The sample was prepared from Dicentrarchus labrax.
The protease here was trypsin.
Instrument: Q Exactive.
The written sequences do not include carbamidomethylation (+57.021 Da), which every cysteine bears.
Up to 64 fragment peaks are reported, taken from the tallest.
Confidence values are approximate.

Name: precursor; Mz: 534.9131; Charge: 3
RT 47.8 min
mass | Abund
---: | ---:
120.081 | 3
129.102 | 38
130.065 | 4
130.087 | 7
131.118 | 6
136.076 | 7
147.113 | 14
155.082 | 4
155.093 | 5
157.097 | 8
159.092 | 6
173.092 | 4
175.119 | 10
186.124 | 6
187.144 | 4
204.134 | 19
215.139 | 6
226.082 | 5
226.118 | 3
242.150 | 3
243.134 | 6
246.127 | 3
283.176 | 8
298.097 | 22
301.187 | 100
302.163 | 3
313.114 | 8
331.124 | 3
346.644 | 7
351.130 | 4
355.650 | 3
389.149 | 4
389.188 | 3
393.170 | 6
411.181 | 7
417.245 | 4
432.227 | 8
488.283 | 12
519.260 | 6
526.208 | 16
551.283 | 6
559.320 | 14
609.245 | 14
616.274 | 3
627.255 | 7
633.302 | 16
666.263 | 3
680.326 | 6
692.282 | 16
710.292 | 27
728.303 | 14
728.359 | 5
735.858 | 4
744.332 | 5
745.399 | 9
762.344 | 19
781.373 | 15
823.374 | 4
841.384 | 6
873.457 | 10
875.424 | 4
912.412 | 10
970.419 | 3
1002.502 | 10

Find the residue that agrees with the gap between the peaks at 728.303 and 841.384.
The observed gap, 113.081, agrees with the residue mass of leucine or isoleucine (L/I), 113.084.

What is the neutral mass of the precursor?
1601.717 Da, from (m/z − 1.00728) × 3.

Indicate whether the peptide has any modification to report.
No, none.

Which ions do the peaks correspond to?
{"129.102": "y1-H2O", "130.087": "y1-NH3", "147.113": "y1", "155.082": "int. PG", "186.124": "y2-H2O", "187.144": "int. TL-CO", "204.134": "y2", "215.139": "int. TL", "243.134": "int. LE", "283.176": "y3-H2O", "298.097": "b2", "301.187": "y3", "313.114": "int. ENS-H2O", "331.124": "int. ENS", "355.650": "b6-H2O++", "389.149": "int. CLD", "393.170": "b3-H2O", "411.181": "b3", "432.227": "y4", "519.260": "y5", "526.208": "b4", "609.245": "b5-H2O", "616.274": "y6-NH3", "627.255": "b5", "633.302": "y6", "710.292": "b6-H2O", "728.303": "b6", "744.332": "y7-H2O", "762.344": "y7", "823.374": "b7-H2O", "841.384": "b7", "875.424": "y8"}

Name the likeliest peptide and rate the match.
HCLDTTLENSMPGK
Confidence: 0.99
Probably co-isolated: GVMTEFQEK (2+, m/z 534.76): b2 157.097, b4 389.188, y4 551.283, y5 680.326, y6 781.373, y7 912.412